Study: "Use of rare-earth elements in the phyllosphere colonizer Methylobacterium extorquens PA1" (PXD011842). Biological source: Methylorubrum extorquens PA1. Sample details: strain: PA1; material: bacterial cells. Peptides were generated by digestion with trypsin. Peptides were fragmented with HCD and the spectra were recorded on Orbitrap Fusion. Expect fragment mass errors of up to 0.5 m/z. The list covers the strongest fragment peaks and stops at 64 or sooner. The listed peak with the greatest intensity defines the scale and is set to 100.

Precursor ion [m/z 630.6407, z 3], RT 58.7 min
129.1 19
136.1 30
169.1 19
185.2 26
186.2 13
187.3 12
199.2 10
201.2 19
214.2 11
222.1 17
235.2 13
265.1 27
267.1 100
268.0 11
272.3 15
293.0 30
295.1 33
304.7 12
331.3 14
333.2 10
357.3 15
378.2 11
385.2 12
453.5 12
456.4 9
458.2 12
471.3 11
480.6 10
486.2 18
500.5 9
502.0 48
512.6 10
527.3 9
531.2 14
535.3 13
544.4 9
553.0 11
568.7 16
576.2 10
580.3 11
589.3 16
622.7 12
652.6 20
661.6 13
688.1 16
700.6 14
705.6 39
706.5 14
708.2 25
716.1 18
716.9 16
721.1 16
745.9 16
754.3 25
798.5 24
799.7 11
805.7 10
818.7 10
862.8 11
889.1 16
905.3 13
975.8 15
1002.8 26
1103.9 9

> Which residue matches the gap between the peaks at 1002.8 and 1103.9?
Here the gap is 101.1, a match for threonine (T) with its residue mass of 101.0.

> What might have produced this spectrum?
MYYEAETPSLPHNPLK
Match confidence: 99%

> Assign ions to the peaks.
- imm. Y, 136.1
- a2, 267.1
- b2, 295.1
- y3, 357.3
- y8(2+) or y4-18, 453.5
- b3, 458.2
- y4, 471.3
- y9(2+), 502.0
- y12(2+), 652.6
- y6, 705.6
- y6 isotope, 706.5
- y14(2+), 798.5
- y7, 818.7
- y9, 1002.8
- y10, 1103.9

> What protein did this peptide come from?
Uncharacterized protein (TK0001_3557, A0A1P8QUE8), residues 1 to 16 (other genes whose proteins hold it: 1).

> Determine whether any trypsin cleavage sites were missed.
Missed cleavages: none.

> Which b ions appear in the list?
b2 and b3.